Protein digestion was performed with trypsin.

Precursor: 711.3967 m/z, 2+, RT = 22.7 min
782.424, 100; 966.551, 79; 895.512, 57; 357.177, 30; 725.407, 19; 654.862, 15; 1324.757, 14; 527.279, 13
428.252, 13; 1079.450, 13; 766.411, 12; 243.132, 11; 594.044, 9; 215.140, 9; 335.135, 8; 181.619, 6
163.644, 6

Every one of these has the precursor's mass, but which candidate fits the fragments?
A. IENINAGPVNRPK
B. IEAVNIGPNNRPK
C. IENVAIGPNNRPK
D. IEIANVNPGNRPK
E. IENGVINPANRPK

Option: C; peptide: IENVAIGPNNRPK.

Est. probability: 0.99
Identified fragments:
215.140,a2
243.132,b2
357.177,b3
527.279,b5
654.862,y12²⁺
725.407,y6
782.424,y7
895.512,y8
966.551,y9